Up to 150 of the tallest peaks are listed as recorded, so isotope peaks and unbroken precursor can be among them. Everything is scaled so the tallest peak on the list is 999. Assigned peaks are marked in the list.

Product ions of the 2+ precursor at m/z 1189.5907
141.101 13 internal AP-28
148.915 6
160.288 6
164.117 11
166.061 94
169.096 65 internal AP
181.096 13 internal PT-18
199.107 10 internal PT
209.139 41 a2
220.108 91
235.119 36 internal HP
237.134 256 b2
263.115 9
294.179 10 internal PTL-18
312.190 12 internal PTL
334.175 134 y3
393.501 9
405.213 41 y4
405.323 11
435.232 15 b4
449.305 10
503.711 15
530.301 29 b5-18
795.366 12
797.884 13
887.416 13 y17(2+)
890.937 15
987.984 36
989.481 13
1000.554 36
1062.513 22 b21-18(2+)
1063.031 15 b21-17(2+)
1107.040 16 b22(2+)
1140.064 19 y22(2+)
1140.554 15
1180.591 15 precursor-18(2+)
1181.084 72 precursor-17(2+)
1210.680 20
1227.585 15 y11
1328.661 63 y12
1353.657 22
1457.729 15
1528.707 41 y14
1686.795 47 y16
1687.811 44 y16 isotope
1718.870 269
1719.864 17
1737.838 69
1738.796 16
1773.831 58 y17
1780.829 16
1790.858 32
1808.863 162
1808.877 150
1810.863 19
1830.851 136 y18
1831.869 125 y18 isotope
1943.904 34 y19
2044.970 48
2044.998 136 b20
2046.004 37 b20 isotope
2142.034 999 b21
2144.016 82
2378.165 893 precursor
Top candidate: VHPTLGSGTAETRPPENTQAPAF
Est. probability: 99%
Mods: none; Elemental formula: C103H160N30O35; Calculated mass: 2377.1662 Da; Matched intensity: 72%; Bond coverage: 13 of 22; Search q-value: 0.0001; Observed mass: 2377.167 Da

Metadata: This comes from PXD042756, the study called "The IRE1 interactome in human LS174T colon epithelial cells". Sample organism: Homo sapiens. Recorded for this sample: strain: LS174T; material: colon epithelial cell line. Digestion protease: trypsin. The peptides were measured on Q Exactive. These are deconvoluted peaks, so an ion of higher charge, the precursor included, can appear at its 1+ m/z.